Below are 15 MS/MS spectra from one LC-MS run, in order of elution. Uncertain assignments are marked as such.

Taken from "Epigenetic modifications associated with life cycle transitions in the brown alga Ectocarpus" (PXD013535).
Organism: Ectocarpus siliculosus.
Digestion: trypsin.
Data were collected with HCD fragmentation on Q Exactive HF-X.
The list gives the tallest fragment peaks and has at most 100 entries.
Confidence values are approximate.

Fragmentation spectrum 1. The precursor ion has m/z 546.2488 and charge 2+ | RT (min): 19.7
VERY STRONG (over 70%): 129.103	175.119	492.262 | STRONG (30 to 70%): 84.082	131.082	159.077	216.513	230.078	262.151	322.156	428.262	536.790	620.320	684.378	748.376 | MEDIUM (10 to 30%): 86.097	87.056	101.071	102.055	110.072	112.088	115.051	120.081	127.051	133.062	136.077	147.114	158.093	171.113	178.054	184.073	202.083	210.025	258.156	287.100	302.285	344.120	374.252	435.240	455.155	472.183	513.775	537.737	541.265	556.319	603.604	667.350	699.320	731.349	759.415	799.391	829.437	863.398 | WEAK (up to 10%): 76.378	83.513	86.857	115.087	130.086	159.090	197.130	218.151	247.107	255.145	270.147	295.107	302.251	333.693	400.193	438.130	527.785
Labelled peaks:
* 175.12 = y(1)+ +R
* 322.16 = y(2)+ +M[+15.9949]
* 435.24 = y(3)+ +I
* 492.26 = y(4)+ +G
* 620.32 = y(5)+ +Q
* 748.38 = y(6)+ +Q
* 115.05 = b(2)+ +GG
* 230.08 = b(3)+ +N[+0.9840]
* 344.12 = b(4)+ +N
* 472.18 = b(5)+ +Q
* 158.09 = y(1)-NH3+
* 258.16 = y(2)-CH4SO+
* 428.26 = y(4)-CH4SO+
* 556.32 = y(5)-CH4SO+
* 684.38 = y(6)-CH4SO+
* 731.35 = y(6)-NH3+
* 455.16 = b(5)-NH3+
* 87.06 = a(2)+
* 202.08 = a(3)+
* 537.74 = precursor-NH3++
* 287.10 = int GN[+0.9840]N
* 86.10 = imm(L/I)
* 101.07 = imm(Q)
* 112.09 = imm(R-NH3)
Candidate: GGN[+0.9840]NQQGIM[+15.9949]R (moderate); alternatively GGNN[+0.9840]QQGIM[+15.9949]R (very weak)

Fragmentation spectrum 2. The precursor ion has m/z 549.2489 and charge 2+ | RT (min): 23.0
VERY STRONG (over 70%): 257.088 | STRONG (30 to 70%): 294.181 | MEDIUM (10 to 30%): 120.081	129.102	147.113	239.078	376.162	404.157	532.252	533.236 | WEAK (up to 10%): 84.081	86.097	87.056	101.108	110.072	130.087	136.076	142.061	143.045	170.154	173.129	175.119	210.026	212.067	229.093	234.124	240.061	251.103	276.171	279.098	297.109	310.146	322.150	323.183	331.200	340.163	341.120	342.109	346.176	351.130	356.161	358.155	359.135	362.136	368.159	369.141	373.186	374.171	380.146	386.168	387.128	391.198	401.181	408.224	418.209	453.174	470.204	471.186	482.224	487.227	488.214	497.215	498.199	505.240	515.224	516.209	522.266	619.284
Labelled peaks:
* 297.11 = y(2)+ +YD
* 482.22 = y(4)+ +GK
* 619.28 = y(5)+ +H
* 310.15 = y(5)++
* 279.10 = b(2)+ +YD
* 380.15 = b(3)+ +T
* 362.14 = b(3)-H2O+
* 251.10 = a(2)+
* 84.08 = imm(K-NH3)
* 101.11 = imm(K)
* 110.07 = imm(H)
* 136.08 = imm(Y)
Candidate: YDTVHGKYD (weak)

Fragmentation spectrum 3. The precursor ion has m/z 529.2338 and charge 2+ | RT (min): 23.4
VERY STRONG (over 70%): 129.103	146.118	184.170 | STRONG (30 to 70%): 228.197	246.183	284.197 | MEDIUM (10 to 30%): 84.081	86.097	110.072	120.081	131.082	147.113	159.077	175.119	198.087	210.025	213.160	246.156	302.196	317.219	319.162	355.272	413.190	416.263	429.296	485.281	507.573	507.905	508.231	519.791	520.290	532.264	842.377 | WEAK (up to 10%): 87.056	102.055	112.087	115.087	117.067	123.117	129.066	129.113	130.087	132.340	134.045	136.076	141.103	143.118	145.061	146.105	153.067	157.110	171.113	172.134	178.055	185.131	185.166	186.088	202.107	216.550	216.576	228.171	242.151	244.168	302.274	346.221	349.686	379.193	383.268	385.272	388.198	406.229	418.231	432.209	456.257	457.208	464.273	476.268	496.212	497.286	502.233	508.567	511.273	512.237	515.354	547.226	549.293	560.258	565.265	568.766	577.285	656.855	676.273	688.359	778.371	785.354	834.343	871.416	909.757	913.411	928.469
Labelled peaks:
* 134.05 = y(1)+ +D
* 319.16 = y(3)+ +KG
* 418.23 = y(4)+ +V
* 565.27 = y(5)+ +M[+15.9949]
* 785.35 = y(7)+ +GY
* 842.38 = y(8)+ +G
* 913.41 = y(9)+ +A
* 457.21 = y(9)++
* 145.06 = b(2)+ +GS
* 778.37 = y(8)-CH4SO+
* 198.09 = b(3)-H2O+
* 117.07 = a(2)+
* 84.08 = imm(K-NH3)
* 136.08 = imm(Y)
Candidate: GSAGGYM[+15.9949]VKGD (strong)

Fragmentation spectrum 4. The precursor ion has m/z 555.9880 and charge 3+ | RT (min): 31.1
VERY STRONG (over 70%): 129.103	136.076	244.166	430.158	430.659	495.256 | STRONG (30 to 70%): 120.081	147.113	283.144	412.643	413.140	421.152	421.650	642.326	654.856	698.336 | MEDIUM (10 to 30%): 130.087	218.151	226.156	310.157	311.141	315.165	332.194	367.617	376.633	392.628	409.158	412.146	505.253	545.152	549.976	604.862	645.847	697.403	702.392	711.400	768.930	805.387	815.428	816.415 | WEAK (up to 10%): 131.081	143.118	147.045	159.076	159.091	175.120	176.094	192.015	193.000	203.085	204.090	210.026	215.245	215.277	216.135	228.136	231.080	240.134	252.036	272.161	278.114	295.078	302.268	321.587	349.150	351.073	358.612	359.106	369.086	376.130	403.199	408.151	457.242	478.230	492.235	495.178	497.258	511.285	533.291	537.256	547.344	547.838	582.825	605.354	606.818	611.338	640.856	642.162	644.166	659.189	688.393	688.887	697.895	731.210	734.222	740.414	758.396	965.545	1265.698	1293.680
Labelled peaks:
* 147.11 = y(1)+ +K
* 244.17 = y(2)+ +P
* 604.86 = y(11)++
* 740.41 = y(14)++ +AAE
* 768.93 = y(15)++ +G
* 457.24 = b(5)+
* 533.29 = b(10)++
* 582.83 = b(11)++ +V
* 611.34 = b(12)++ +G
* 654.86 = b(13)++ +S
* 711.40 = b(14)++ +I
* 129.10 = y(1)-H2O+
* 130.09 = y(1)-NH3+
* 226.16 = y(2)-H2O+
* 240.13 = b(3)-NH3+
* 645.85 = b(13)-H2O++
* 702.39 = b(14)-H2O++
* 549.98 = precursor-NH3+++
Candidate: KGAAEPNRQIVGSIPK with an M+1 precursor (very strong)

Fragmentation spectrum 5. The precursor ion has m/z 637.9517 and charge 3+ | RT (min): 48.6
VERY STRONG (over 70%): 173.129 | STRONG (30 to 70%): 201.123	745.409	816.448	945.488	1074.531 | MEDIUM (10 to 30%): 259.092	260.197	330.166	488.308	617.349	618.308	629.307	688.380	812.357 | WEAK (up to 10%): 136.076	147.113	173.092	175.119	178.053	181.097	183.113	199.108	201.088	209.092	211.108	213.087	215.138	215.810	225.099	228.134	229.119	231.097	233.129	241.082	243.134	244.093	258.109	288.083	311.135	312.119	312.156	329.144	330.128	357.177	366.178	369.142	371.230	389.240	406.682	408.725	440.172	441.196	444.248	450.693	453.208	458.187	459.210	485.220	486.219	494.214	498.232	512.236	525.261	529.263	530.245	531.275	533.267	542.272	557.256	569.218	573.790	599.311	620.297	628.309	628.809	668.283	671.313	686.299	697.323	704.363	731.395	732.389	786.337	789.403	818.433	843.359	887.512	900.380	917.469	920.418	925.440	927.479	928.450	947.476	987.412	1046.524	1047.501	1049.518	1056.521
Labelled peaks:
* 147.11 = y(1)+ +K
* 542.27 = y(5)+
* 671.31 = y(6)+ +E
* 786.34 = y(7)+ +D
* 843.36 = y(8)+ +G
* 900.38 = y(9)+ +G
* 450.69 = y(9)++
* 987.41 = y(10)+ +S
* 494.21 = y(10)++
* 229.12 = b(2)+ +DI
* 366.18 = b(3)+ +H
* 453.21 = b(4)+ +S
* 697.32 = b(6)+ +PF
* 812.36 = b(7)+ +D
* 406.68 = b(7)++
* 925.44 = b(8)+ +L
* 211.11 = b(2)-H2O+
* 201.12 = a(2)+
Candidate: DIHSPFDLSGGDESGNHK (very strong)

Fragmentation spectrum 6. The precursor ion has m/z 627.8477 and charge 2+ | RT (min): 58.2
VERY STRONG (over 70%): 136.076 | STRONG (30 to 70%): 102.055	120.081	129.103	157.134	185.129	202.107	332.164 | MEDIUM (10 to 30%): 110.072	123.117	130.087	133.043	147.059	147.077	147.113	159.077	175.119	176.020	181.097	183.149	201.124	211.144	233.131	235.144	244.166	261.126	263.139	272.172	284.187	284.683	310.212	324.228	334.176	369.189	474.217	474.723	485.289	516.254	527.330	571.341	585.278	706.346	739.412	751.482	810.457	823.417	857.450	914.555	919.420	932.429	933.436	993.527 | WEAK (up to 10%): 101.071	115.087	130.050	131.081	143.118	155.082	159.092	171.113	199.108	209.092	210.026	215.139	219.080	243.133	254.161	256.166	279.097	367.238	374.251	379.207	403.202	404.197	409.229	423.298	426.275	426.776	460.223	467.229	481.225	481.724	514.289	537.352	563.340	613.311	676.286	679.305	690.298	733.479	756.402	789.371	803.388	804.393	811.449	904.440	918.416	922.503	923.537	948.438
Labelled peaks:
* 147.08 = y(1)+ +Q
* 739.41 = y(7)+
* 810.46 = y(8)+ +A
* 923.54 = y(9)+ +L
* 185.13 = b(2)+ +IA
* 332.16 = b(3)+ +M[+15.9949]
* 130.05 = y(1)-NH3+
* 157.13 = a(2)+
* 101.07 = imm(Q)
* 110.07 = imm(H)
Candidate: IAM[+15.9949]LAIAGHLTQ (weak)

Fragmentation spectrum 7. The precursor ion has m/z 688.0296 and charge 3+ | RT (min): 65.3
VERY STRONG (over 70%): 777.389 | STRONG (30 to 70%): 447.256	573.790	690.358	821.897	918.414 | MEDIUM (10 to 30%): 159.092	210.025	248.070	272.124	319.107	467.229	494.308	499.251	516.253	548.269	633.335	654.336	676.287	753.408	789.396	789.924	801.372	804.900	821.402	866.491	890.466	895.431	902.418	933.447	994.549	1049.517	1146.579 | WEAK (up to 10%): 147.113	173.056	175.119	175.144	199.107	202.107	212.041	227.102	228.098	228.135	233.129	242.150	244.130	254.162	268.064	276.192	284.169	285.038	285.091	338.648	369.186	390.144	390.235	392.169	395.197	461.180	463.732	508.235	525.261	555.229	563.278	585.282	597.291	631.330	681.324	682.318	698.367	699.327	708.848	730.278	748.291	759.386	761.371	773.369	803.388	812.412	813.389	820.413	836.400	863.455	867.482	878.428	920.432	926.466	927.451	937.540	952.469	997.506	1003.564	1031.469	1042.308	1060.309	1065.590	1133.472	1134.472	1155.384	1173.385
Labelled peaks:
* 147.11 = y(1)+ +K
* 284.17 = y(2)+ +H
* 494.31 = y(4)+ +PL
* 654.34 = y(5)+ +C[+57.0215]
* 753.41 = y(6)+ +V
* 866.49 = y(7)+ +L
* 937.54 = y(8)+ +A
* 994.55 = y(9)+ +G
* 1065.59 = y(10)+ +A
* 199.11 = b(2)+ +TP
* 699.33 = b(7)+
* 812.41 = b(8)+ +I
* 926.47 = b(9)+ +N
* 997.51 = b(10)+ +A
* 681.32 = b(7)-H2O+
* 682.32 = b(7)-NH3+
Candidate: TPLDQGSINAAGALVC[+57.0215]PLHK (strong)

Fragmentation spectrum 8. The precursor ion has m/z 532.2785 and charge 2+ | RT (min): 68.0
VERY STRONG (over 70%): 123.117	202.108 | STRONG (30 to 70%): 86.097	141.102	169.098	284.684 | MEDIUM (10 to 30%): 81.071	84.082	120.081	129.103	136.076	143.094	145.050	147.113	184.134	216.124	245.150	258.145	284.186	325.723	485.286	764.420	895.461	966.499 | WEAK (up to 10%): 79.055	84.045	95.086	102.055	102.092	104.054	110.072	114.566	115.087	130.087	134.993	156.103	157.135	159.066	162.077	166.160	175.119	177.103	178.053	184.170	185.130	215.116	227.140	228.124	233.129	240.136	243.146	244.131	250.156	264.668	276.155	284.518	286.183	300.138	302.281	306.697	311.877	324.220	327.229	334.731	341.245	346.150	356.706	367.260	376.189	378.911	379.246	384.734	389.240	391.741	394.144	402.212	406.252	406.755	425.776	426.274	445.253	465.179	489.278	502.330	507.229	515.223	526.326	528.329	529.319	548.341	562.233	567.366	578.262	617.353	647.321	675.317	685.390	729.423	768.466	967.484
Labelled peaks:
* 147.11 = y(1)+ +K
* 276.16 = y(2)+ +E
* 389.24 = y(3)+ +I
* 617.35 = y(5)+ +DL
* 764.42 = y(6)+ +F
* 895.46 = y(7)+ +M
* 966.50 = y(8)+ +A
* 169.10 = b(2)+ +PA
* 300.14 = b(3)+ +M
* 562.23 = b(5)+ +FD
* 675.32 = b(6)+ +L
* 129.10 = y(1)-H2O+
* 130.09 = y(1)-NH3+
* 258.15 = y(2)-H2O+
* 141.10 = a(2)+
* 647.32 = a(6)+
* 376.19 = int FDL
* 394.14 = int MFD
* 465.18 = int AMFD
* 507.23 = int MFDL
* 84.05 = imm(E-H2O)
* 84.08 = imm(K-NH3)
* 86.10 = imm(L/I)
* 102.06 = imm(E)
* 104.05 = imm(M)
* 120.08 = imm(F)
Candidate: PAMFDLIEK (very strong)

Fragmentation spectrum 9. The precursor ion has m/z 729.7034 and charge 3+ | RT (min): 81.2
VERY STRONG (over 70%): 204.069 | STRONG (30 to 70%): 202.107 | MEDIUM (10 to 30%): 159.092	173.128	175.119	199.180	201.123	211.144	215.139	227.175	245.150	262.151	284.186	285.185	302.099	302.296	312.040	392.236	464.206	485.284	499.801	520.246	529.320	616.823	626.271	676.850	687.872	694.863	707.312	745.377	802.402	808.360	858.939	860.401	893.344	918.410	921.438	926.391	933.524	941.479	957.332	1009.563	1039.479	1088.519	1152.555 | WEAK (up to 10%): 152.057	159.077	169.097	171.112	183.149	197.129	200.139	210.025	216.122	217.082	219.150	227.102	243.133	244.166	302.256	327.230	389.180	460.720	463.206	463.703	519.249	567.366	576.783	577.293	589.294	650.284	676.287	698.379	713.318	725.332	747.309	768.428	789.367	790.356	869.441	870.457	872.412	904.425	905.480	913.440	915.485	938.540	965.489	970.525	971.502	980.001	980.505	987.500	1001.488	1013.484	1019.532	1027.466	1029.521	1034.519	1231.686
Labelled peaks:
* 519.25 = y(5)+
* 650.28 = y(6)+ +M
* 707.31 = y(7)+ +G
* 808.36 = y(8)+ +T
* 921.44 = y(9)+ +I
* 1034.52 = y(10)+ +I
* 926.39 = b(8)+
* 463.70 = b(8)++
* 1039.48 = b(9)+ +L
* 520.25 = b(9)++
* 1152.56 = b(10)+ +L
* 576.78 = b(10)++
* 790.36 = y(8)-H2O+
* 904.43 = y(9)-NH3+
* 464.21 = b(8)++ 13C
Candidate: TFHDPAQELLIITGMGNNSK with an M+1 precursor (strong)

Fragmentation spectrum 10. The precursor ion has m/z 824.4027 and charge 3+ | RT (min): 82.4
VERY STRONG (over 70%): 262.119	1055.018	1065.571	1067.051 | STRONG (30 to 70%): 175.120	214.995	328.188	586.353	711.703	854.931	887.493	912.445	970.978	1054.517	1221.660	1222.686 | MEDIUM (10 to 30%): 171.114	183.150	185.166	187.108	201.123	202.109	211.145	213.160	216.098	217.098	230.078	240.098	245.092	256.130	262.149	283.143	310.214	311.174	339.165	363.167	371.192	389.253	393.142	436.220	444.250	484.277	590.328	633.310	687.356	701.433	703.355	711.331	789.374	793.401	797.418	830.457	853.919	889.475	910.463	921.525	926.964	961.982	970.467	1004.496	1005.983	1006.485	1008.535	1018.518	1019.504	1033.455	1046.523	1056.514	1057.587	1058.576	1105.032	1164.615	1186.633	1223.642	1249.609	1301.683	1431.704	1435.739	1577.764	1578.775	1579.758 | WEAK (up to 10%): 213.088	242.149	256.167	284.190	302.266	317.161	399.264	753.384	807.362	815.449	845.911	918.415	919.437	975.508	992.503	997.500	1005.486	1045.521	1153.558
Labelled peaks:
* 175.12 = y(1)+ +R
* 586.35 = y(4)+ +PWK
* 830.46 = y(6)+ +PF
* 887.49 = y(7)+ +G
* 444.25 = y(7)++
* 1057.59 = y(9)+ +GI
* 1186.63 = y(10)+ +E
* 1301.68 = y(11)+ +D
* 1577.76 = y(13)+ +FE
* 926.96 = y(15)++ +FQ
* 970.47 = y(16)++ +S
* 1005.98 = y(17)++ +A
* 1054.52 = y(18)++ +P
* 1105.03 = y(19)++ +T
* 262.12 = b(2)+ +FN
* 363.17 = b(3)+ +T
* 1045.52 = y(18)-H2O++
* 1153.56 = y(20)-NH3++
* 245.09 = b(2)-NH3+
* 256.13 = int PAS
* 1006.49 = y(17)++ 13C
* 1055.02 = y(18)++ 13C
* 1578.78 = y(13)+ 13C
Candidate: FNTPASFQFEDEGIGPFPWKR with an M+1 precursor (very strong)

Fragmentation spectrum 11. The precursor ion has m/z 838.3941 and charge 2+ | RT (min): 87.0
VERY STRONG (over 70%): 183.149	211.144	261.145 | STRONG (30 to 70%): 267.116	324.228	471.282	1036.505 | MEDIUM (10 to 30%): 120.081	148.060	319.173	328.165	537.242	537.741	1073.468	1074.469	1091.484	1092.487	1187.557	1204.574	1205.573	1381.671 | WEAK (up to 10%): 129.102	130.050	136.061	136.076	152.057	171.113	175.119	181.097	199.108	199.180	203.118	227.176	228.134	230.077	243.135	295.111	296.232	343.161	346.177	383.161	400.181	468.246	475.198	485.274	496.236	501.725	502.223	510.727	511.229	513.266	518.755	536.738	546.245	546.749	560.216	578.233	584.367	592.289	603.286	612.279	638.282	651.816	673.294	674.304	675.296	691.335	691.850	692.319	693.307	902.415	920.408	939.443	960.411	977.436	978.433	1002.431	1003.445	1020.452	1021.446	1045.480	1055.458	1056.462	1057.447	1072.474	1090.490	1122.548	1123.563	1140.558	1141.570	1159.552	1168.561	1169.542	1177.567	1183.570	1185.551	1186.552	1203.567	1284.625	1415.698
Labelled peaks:
* 175.12 = y(1)+ +R
* 319.17 = y(3)+ +GS
* 638.28 = y(6)+ +FGD
* 939.44 = y(9)+ +TSL
* 1036.51 = y(10)+ +P
* 518.76 = y(10)++
* 1183.57 = y(11)+ +F
* 592.29 = y(11)++
* 1284.63 = y(12)+ +T
* 1381.67 = y(13)+ +P
* 691.34 = y(13)++
* 295.11 = b(2)+ +M[+15.9949]F
* 1185.55 = b(10)+
* 328.17 = b(3)-CH4SO+
* 475.20 = b(4)-H2O+
* 267.12 = a(2)+
* 120.08 = imm(F)
Candidate: M[+15.9949]FPTFPTSLFGDGSR (very strong)

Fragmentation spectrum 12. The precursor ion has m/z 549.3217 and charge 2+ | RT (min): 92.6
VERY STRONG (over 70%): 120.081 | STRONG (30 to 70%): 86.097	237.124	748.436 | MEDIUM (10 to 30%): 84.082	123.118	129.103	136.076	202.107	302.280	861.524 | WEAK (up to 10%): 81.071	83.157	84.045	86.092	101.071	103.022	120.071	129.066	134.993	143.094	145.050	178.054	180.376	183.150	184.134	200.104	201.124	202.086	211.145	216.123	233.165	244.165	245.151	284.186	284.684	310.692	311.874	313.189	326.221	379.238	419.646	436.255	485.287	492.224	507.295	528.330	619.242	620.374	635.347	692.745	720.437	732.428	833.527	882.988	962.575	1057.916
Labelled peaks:
* 237.12 = y(2)+ +FA
* 211.15 = b(2)+ +IP
* 379.24 = b(4)+ +PA
* 436.26 = b(5)+ +G
* 620.37 = b(7)+ +LA
* 748.44 = b(8)+ +Q
* 861.52 = b(9)+ +I
* 183.15 = a(2)+
* 720.44 = a(8)+
* 833.53 = a(9)+
* 129.07 = int AG
* 200.10 = int AQ
* 313.19 = int LAQ
* 507.30 = int PPAGLA
* 84.05 = imm(Q-NH3)
* 86.10 = imm(L/I)
* 101.07 = imm(Q)
* 120.08 = imm(F)
Candidate: IPPAGLAQIFA (very strong)

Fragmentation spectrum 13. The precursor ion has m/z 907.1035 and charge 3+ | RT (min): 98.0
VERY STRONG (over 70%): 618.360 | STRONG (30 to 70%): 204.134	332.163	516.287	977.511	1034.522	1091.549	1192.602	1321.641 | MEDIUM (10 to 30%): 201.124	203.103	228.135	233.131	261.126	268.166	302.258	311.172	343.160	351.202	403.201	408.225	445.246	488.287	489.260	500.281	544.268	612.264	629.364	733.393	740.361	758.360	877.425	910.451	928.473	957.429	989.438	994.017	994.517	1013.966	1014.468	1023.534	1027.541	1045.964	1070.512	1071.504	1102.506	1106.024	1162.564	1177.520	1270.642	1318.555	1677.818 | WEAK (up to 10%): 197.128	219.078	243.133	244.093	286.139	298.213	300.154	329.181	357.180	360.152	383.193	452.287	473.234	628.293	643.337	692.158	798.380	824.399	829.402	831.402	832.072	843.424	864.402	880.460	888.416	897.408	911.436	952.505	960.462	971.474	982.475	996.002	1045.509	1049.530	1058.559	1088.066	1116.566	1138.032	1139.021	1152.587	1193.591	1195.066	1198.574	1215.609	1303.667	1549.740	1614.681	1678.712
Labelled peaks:
* 612.26 = y(5)+
* 740.36 = y(6)+ +K
* 877.43 = y(7)+ +H
* 1318.56 = y(10)+ +MM[+31.9898]F
* 1678.71 = y(13)+ +TQM
* 989.44 = y(16)++ +GEL
* 1045.96 = y(17)++ +I
* 1102.51 = y(18)++ +I
* 1138.03 = y(19)++ +A
* 332.16 = b(3)+ +LAM[+15.9949]
* 445.25 = b(4)+ +L
* 516.29 = b(5)+ +A
* 629.36 = b(6)+ +I
* 268.17 = b(3)-CH4SO+
* 452.29 = b(5)-CH4SO+
* 1677.82 = b(15)-H2O+
* 1045.51 = b(18)-H2O++
* 488.29 = a(5)+
Candidate: LAM[+15.9949]LAIIGELTQMMM[+31.9898]FHKPSFDF (very weak); alternatively LAM[+15.9949]LAIIGELTQMM[+31.9898]MFHKPSFDF (very weak)

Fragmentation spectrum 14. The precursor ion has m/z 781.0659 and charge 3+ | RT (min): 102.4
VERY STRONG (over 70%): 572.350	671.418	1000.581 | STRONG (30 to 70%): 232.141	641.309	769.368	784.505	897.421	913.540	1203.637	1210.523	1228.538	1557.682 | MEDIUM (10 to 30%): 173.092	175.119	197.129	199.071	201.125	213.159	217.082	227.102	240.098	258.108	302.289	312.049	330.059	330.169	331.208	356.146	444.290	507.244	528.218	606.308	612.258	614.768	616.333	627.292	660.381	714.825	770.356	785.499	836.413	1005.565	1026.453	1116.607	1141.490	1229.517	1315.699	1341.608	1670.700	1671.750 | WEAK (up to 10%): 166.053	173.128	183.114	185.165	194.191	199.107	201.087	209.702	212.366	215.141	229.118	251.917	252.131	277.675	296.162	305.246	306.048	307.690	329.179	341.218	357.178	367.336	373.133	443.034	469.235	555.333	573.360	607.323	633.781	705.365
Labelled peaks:
* 175.12 = y(1)+ +R
* 232.14 = y(2)+ +G
* 331.21 = y(3)+ +V
* 444.29 = y(4)+ +L
* 572.35 = y(5)+ +Q
* 671.42 = y(6)+ +V
* 784.51 = y(7)+ +I
* 913.54 = y(8)+ +E
* 1000.58 = y(9)+ +S
* 1315.70 = y(12)+ +DSL
* 528.22 = b(4)+
* 641.31 = b(5)+ +L
* 769.37 = b(6)+ +Q
* 897.42 = b(7)+ +Q
* 1026.45 = b(8)+ +E
* 1141.49 = b(9)+ +D
* 1228.54 = b(10)+ +S
* 614.77 = b(10)++
* 1341.61 = b(11)+ +L
* 714.83 = b(12)++ +S
* 1557.68 = b(13)+ +E
* 555.33 = y(5)-NH3+
* 199.07 = b(3)-H2O++
* 1210.52 = b(10)-H2O+
* 770.36 = b(13)-H2O++
* 173.13 = int SL-CO
* 183.11 = int SL-H2O
* 185.17 = int IV-CO
* 201.13 = int SL
* 213.16 = int IV
* 217.08 = int SE
* 229.12 = int DI
* 240.10 = int QE-H2O
* 258.11 = int QE
* 341.22 = int IVQ
* 373.13 = int QED
Candidate: C[+39.9949]RDILQQEDSLSEIVQLVGR (moderate)

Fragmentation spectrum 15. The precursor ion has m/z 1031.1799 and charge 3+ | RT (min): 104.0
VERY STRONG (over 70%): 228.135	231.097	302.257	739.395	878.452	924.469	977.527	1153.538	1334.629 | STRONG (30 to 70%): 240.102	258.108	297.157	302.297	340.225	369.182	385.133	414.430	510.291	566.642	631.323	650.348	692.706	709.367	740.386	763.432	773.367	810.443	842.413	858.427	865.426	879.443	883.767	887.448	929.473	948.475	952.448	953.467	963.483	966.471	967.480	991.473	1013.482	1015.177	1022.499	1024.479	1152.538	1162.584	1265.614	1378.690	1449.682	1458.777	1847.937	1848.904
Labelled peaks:
* 650.35 = y(5)+
* 763.43 = y(6)+ +I
* 878.45 = y(7)+ +D
* 977.53 = y(8)+ +V
* 1449.68 = y(13)+
* 773.37 = b(7)+
Candidate: LTDSEINLLVQEADVDGDGQVDINEFLK with an M+2 precursor (weak)